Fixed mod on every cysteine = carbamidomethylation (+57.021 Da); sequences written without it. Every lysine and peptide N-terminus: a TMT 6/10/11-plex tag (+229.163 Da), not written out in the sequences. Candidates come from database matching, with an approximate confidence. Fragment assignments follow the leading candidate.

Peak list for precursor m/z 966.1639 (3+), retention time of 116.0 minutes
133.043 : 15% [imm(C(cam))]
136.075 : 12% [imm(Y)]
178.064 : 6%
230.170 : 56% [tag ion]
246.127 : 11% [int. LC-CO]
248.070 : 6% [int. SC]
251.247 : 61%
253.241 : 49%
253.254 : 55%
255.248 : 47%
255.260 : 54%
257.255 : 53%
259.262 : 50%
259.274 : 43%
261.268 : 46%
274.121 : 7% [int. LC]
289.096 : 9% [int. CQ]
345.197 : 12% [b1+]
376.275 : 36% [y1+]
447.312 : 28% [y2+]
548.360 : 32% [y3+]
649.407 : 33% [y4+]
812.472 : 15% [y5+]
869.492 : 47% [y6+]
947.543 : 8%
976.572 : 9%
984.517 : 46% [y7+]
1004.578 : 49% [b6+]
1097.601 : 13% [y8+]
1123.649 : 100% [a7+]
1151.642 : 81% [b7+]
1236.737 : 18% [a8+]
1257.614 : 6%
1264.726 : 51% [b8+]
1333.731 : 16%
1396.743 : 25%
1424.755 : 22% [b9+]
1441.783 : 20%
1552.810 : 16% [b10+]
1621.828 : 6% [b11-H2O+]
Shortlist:
1) DKGTSGFLCQSCLN[+0.9840]GYTTAK 0.99
Modified residues: deamidation on N14
Chemical formula: C116[13C]12H205N28[15N]3O40S2
Monoisotopic mass: 2895.4715 Da
Mass error: -0.6 ppm
Share of listed intensity explained: 57%
Cleavages seen: 14 of 19
Neutral mass: 2895.470 Da
Stretches of unproven order: K2-G6, S11-C12

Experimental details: The biological material was derived from Mytilus galloprovincialis. Protein digestion was performed with trypsin. Spectra were acquired on LTQ Orbitrap Elite.